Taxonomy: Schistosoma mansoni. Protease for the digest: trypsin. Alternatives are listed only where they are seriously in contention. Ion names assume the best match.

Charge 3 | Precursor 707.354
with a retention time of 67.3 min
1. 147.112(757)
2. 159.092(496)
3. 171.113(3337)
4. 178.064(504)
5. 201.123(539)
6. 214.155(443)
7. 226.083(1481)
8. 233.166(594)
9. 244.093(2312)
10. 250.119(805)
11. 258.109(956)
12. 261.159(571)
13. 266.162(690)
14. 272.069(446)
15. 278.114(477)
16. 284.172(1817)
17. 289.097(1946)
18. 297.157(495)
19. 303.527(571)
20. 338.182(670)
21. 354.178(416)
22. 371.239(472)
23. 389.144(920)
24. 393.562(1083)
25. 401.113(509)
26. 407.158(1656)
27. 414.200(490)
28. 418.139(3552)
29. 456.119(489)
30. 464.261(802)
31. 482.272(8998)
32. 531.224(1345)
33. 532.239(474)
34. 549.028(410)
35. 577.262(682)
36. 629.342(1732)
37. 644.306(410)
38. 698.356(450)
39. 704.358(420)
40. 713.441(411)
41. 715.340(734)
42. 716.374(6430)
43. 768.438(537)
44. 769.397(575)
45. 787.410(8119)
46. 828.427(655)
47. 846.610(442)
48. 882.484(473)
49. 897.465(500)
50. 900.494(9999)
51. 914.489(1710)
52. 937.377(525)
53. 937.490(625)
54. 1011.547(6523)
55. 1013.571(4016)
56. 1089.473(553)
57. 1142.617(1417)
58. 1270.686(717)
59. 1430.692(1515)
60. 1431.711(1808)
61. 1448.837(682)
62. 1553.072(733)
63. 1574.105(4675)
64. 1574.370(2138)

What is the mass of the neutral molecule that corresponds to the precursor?
Take the m/z, subtract 1.00728, multiply what remains by 3, and you get 2119.040 Da.

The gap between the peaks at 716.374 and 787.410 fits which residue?
The observed gap, 71.036, agrees with the residue mass of alanine (A), 71.037.

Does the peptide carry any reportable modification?
Yes, as follows: carbamidomethylation on C7.

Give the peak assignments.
{"y1 +K": 147.112, "y2 +H": 284.172, "y4 +PT": 482.272, "y5 +F": 629.342, "y6 +S": 716.374, "y7 +A": 787.410, "y8 +L": 900.494, "y9 +I": 1013.571, "y10 +E": 1142.617, "y11 +Q": 1270.686, "b2 +AV": 171.113, "b4 +EN": 414.200, "b5 +Y": 577.262, "y2-H2O": 266.162, "y4-H2O": 464.261, "y6-H2O": 698.356, "y7-H2O": 769.397, "y8-H2O": 882.484, "b9-H2O": 1089.473, "internal-EN-H2O": 226.083, "internal-EN": 244.093, "internal-NY-CO": 250.119, "internal-QE": 258.109, "internal-NY": 278.114, "internal-C[+57.0215]Q": 289.097, "internal-ENY-H2O": 389.144, "internal-ENY": 407.158, "internal-C[+57.0215]QE": 418.139, "internal-IC[+57.0215]QE": 531.224}

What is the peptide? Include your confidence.
AVENYIC[+57.0215]QEILASFPTHK
Confidence in the match: 99%

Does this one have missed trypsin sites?
No missed sites.

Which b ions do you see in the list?
b2, b4 and b5.